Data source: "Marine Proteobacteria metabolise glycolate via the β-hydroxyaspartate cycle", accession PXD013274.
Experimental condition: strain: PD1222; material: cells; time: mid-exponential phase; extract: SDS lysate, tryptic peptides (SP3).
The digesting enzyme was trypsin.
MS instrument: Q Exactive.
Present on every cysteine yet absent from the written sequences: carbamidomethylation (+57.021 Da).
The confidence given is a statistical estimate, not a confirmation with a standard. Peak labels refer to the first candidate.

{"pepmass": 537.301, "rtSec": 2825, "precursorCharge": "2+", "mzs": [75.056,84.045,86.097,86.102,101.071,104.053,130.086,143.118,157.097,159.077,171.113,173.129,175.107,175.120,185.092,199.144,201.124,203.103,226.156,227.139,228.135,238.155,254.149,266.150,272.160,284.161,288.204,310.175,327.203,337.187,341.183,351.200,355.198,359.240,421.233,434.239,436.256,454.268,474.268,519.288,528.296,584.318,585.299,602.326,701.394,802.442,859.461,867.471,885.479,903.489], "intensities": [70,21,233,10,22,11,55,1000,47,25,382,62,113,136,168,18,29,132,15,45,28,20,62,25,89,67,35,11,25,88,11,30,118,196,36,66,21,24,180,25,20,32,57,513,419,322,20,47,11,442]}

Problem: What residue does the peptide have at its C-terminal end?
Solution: Arginine (R).

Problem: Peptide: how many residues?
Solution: Its length is 10 residues.

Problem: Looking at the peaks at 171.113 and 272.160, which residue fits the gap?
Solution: Difference 101.047, in line with threonine (T) (residue mass 101.048).

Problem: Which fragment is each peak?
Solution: 84.045 imm Q-NH3; 86.097 imm L/I; 101.071 imm Q; 143.118 a2; 171.113 b2; 173.129 int(TV-CO); 175.107 int(TT-CO); 175.120 y1; 185.092 int(TT-H2O); 201.124 int(TV); 203.103 int(TT); 228.135 int(VQ); 254.149 b3-H2O; 272.160 b3; 288.204 y2; 351.200 y6 2+; 355.198 b4-H2O; 359.240 y3; 454.268 b5-H2O; 474.268 y4; 528.296 p-H2O 2+; 584.318 y5-H2O; 585.299 y5-NH3; 602.326 y5; 701.394 y6; 802.442 y7; 885.479 y8-H2O; 903.489 y8

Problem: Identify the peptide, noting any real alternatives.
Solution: GITTVQDALR - 0.99

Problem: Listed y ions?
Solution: y1, y2, y3, y4, y5, y6, y7 and y8.

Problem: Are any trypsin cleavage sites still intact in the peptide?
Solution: None were missed.

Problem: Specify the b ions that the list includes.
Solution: b2 and b3.

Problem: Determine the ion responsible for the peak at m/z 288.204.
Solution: The annotation at m/z 288.204 is y2, which stands for the last 2 residues (LR), charge 1+.